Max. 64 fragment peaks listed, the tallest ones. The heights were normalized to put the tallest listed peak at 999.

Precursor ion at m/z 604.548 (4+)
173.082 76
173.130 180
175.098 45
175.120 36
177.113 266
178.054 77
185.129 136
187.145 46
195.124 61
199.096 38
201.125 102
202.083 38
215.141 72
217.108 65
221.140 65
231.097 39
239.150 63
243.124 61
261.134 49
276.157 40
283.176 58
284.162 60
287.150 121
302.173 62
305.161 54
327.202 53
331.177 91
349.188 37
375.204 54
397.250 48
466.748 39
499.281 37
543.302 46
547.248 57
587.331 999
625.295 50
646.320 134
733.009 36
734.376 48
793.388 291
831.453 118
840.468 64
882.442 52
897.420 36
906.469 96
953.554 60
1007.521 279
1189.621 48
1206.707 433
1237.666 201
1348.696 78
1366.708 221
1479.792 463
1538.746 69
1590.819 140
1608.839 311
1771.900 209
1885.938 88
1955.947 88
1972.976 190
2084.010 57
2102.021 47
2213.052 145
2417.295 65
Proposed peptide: ALEESNYELEGK[+57.0215]IKEWYEK
Match confidence: likely, 65%
Close rivals: something else (long shot, 35%)
Precursor neutral mass: 2414.163 Da
Peak labels: 185.13 = b2, 276.16 = y2, 882.44 = y6, 1237.67 = y9, 1348.70 = y10-18, 1366.71 = y10, 1479.79 = y11, 1590.82 = y12-18, 1608.84 = y12, 1771.90 = y13, 1885.94 = y14, 1955.95 = y15-17, 1972.98 = y15, 2084.01 = y16-18, 2102.02 = y16, 2213.05 = y17-18

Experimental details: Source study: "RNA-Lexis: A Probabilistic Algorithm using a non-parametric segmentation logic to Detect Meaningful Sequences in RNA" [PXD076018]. Material from Homo sapiens was analysed. Protease for the digest: trypsin. Note that the instrument was Orbitrap Exploris 480. The peak lists were processed by MaxQuant, which moves fragments of known charge to their 1+ m/z.